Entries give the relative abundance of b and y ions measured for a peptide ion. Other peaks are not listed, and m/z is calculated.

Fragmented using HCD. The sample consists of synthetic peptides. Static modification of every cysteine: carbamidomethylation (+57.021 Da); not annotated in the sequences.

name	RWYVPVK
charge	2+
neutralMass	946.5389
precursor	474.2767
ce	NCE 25
   peak_mz     I(rel)        ion
================================
   147.113        529        y1+
   246.181         13        y2+
   303.163        102       b4++
   343.188         14        b2+
   343.234        320        y3+
   351.690        178       b5++
   442.302         10        y4+
   506.251         82        b3+
   605.319       1000        b4+
   702.372         24        b5+
   791.445         29        y6+
   801.441        840        b6+
$$$$

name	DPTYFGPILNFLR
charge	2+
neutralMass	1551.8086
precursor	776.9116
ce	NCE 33
   peak_mz     I(rel)        ion
================================
   175.119       1000        y1+
   213.087        446        b2+
   288.203        131        y2+
   314.135        940        b3+
   435.271        962        y3+
   477.198        292        b4+
   549.314         96        y4+
   624.266        166        b5+
   662.398        206        y5+
   681.288         84        b6+
   872.535        269        y7+
   929.557        566        y8+
  1076.625        534        y9+
  1239.688         74       y10+
$$$$

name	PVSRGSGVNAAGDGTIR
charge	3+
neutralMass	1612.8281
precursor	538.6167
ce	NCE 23
   peak_mz     I(rel)        ion
================================
   175.119         23        y1+
   197.128         37        b2+
   284.160          3        b3+
   288.203         11        y2+
   292.661          4       b6++
   321.172         15       b7++
   345.182         58       y7++
   370.706        104       b8++
   380.701         43       y8++
   389.251         14        y3+
   427.728        520       b9++
   437.723         73       y9++
   446.272        142        y4+
   463.246        839      b10++
   487.257          4      y10++
   498.765        396      b11++
   527.275         80      b12++
   561.299        127        y5+
   584.315          6        b6+
   584.789         87      b13++
   618.321       1000        y6+
   641.337         39        b7+
   663.823          5      b15++
   689.358        491        y7+
   709.361        162      y15++
   720.365          4      b16++
   740.405        194        b8+
   758.895         48      y16++
   760.395        153        y8+
   854.448         85        b9+
   874.438         71        y9+
   925.485         54       b10+
$$$$

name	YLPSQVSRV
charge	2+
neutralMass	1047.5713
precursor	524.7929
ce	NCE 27
   peak_mz     I(rel)        ion
================================
   118.086          1        y1+
   274.187          3        y2+
   277.155        103        b2+
   294.677          3       y5++
   338.193          3       y6++
   361.219         20        y3+
   374.207          2        b3+
   386.719       1000       y7++
   443.261         23       y8++
   460.288         28        y4+
   466.253          1       b8++
   588.346         38        y5+
   675.378         53        y6+
   688.366          1        b6+
   772.431        350        y7+
   885.515          3        y8+
$$$$

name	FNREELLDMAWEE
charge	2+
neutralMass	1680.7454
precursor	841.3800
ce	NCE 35
   peak_mz     I(rel)        ion
================================
   148.060         72        y1+
   262.119         25        b2+
   277.103         56        y2+
   418.220         69        b3+
   451.740         15       b7++
   463.182         30        y3+
   509.254         51       b8++
   547.262         45        b4+
   676.305        204        b5+
   703.332         22      b11++
   767.846         18      y12++
   767.853         18      b12++
   789.389        146        b6+
   902.473        102        b7+
  1017.500       1000        b8+
  1148.541        243        b9+
  1219.578        357       b10+
  1405.657         50       b11+
$$$$

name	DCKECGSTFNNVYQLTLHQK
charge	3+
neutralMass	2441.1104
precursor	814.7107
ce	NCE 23
   peak_mz     I(rel)        ion
================================
   147.113         87        y1+
   275.171        222        y2+
   276.065        265        b2+
   404.160        106        b3+
   412.230        324        y3+
   434.256         79       y7++
   469.671         44       b8++
   515.788        336       y8++
   525.314        135        y4+
   533.202        209        b4+
   565.322         83       y9++
   600.226        141      b10++
   622.343        111      y10++
   626.362        446        y5+
   657.248        514      b11++
   679.365        128      y11++
   706.782        764      b12++
   739.446        427        y6+
   752.899         71      y12++
   788.314        129      b13++
   837.287         76        b7+
   846.939         53      y14++
   852.343        132      b14++
   867.505        467        y7+
   875.450        134      y15++
   908.885         65      b15++
   955.465        298      y16++
   959.409         52      b16++
  1019.986        368      y17++
  1030.568       1000        y8+
  1084.034        143      y18++
  1129.636        110        y9+
  1148.510         85      b19++
  1199.446         65       b10+
  1243.679         72       y10+
  1313.489         86       b11+
  1357.722         61       y11+
  1412.557         96       b12+
$$$$

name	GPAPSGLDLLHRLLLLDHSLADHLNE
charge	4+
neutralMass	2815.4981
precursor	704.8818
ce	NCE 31
   peak_mz     I(rel)        ion
================================
   148.060         23        y1+
   155.081       1000        b2+
   226.119        534        b3+
   262.103        249        y2+
   323.171         35        b4+
   375.187         69        y3+
   410.203         18        b5+
   512.246         84        y4+
   518.246         82       y9++
   575.760         17      y10++
   594.681         49     b17+++
   607.836         14      b12++
   627.273         28        y5+
   632.302         15      y11++
   669.378         18     b19+++
   688.844         22      y12++
   698.310         48        y6+
   708.064         74     y18+++
   730.751        179     b21+++
   746.406         44     y19+++
   769.094         20     b22+++
   784.101         67     y20+++
   803.108        145     y21+++
   811.394         65        y7+
   832.119        241     y22+++
   834.004         25      b16++
   852.475         46     b24+++
   864.470        821     y23+++
   888.149        178     y24+++
   891.517         70      b17++
   898.427        113        y8+
  1005.050         35      y17++
  1035.485         63        y9+
  1061.592         68      y18++
  1095.623         29      b21++
  1119.105         36      y19++
  1150.512         35       y10+
  1153.137         26      b22++
  1204.158         26      y21++
  1247.674         58      y22++
  1263.596         29       y11+
  1376.680         16       y12+
$$$$

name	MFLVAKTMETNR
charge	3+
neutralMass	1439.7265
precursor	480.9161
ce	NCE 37
   peak_mz     I(rel)        ion
================================
   175.119        186        y1+
   279.116        206        b2+
   289.162         33        y2+
   390.210        194        y3+
   392.200         51        b3+
   440.221        153       y7++
   475.740        110       y8++
   519.252        192        y4+
   525.274         71       y9++
   562.306          7        b5+
   581.816         46      y10++
   650.293        422        y5+
   655.350          5      y11++
   751.340       1000        y6+
   879.435        268        y7+
   950.472        460        y8+
  1049.541        119        y9+
  1051.531         12        b9+
  1162.625          6       y10+
$$$$

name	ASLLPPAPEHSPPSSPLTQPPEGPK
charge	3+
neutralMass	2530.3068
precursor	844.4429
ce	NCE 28
   peak_mz     I(rel)        ion
================================
   147.113         27        y1+
   159.076         25        b2+
   244.166        127        y2+
   272.160        361        b3+
   301.187         53        y3+
   385.245        153        b4+
   482.297         91        b5+
   527.282         33        y5+
   532.293         99      y10++
   575.809         18      y11++
   624.335        328        y6+
   716.378        415      y14++
   752.394         36        y7+
   853.441         79        y8+
   941.471         73      y18++
   966.525         21        y9+
   976.989         26      y19++
  1025.516        311      y20++
  1063.578         88       y10+
  1074.042       1000      y21++
  1100.573         35       b11+
  1130.584         25      y22++
  1144.582         23      b23++
  1334.695         38       y13+
  1431.748         72       y14+
$$$$

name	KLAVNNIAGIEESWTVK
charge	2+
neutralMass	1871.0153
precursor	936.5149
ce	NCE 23
   peak_mz     I(rel)        ion
================================
   147.113        126        y1+
   242.186        100        b2+
   246.181        149        y2+
   313.223        109        b3+
   347.229        274        y3+
   412.292        342        b4+
   533.308        131        y4+
   620.340        291        y5+
   749.383        149        y6+
   753.462        625        b7+
   824.499        417        b8+
   872.467        583      y16++
   878.425        463        y7+
   994.604        375       b10+
  1048.531        567        y9+
  1119.568       1000       y10+
  1252.690        152       b12+
  1346.695        199       y12+
  1460.738        284       y13+
$$$$

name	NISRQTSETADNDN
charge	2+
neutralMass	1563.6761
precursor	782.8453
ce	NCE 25
   peak_mz     I(rel)        ion
================================
   228.134        179        b2+
   248.088        237        y2+
   362.131         91        y3+
   477.158        682        y4+
   548.195        327        y5+
   599.326        143        b5+
   649.242        263        y6+
   669.282         96      y12++
   700.374        195        b6+
   716.819        252      b13++
   787.406        163        b7+
   916.448        529        b8+
  1017.496        417        b9+
  1088.533       1000       b10+
  1203.560        151       b11+
  1337.556        139       y12+
$$$$

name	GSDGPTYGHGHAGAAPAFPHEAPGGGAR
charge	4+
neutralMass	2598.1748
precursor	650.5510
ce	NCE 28
   peak_mz     I(rel)        ion
================================
   145.061        336        b2+
   175.119         55        y1+
   257.640         67       y6++
   260.088        193        b3+
   317.109        264        b4+
   417.220         34        y5+
   421.879         86     y13+++
   426.210        117       y9++
   474.736        832      y10++
   514.273        598        y6+
   533.720        130      b11++
   548.270        115      y11++
   551.246         29     b18+++
   557.610         94     y18+++
   569.239        135      b12++
   576.617        179     y19+++
   583.789         39      y12++
   585.310        399        y7+
   597.750         43      b13++
   622.303        161     y20+++
   629.284        114     b20+++
   632.315        668      y13++
   641.310        934     y21+++
   667.834        143      y14++
   668.787        153      b15++
   672.298        131     b21+++
   678.273         39        b7+
   695.665        528     y22+++
   703.352         80      y15++
   714.353        313        y8+
   717.313         27      b16++
   729.347        370     y23+++
   731.863        277      y16++
   747.335         27     b24+++
   752.832        116      b17++
   761.698       1000     y24+++
   767.381        252      y17++
   780.705        651     y25+++
   819.048        500     y26+++
   826.366        155      b18++
   851.412        153        y9+
   864.422         47      y19++
   948.465        235       y10+
  1263.623         33       y13+
$$$$